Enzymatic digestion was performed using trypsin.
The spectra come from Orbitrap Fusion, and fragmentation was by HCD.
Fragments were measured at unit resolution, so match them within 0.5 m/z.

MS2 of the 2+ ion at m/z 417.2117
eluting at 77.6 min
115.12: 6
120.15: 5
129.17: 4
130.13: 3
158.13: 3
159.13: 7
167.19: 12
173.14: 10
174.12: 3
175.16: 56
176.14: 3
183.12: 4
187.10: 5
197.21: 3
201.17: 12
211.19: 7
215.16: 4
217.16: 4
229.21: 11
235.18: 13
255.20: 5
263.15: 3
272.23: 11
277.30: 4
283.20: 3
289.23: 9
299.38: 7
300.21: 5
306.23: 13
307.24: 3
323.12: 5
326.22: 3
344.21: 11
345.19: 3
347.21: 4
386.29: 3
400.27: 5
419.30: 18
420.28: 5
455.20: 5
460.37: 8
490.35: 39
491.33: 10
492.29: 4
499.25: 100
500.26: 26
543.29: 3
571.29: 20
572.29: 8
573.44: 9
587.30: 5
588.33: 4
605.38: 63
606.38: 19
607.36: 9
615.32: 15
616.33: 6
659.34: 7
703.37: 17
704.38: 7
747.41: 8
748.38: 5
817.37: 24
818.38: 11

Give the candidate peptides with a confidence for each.
IDDFAPR [probable, 95%]

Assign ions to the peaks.
120.15 is F immonium | 158.13 is y1-NH3 | 175.16 is y1 | 201.17 is a2 | 211.19 is b2-H2O | 229.21 is b2 | 255.20 is y2-NH3 | 272.23 is y2 | 344.21 is b3 | 490.35 is y4 | 587.30 is y5-H2O | 605.38 is y5 | 606.38 is y5 isotope | 659.34 is b6 | 703.37 is y6-NH3 | 704.38 is y6-NH3 isotope

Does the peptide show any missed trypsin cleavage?
Missed cleavages: none.

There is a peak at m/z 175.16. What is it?
m/z 175.16 is assigned as y1, that is, the last residue (R), charge 1+.

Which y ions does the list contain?
y1, y2, y4 and y5.

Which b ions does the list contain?
b2, b3 and b6.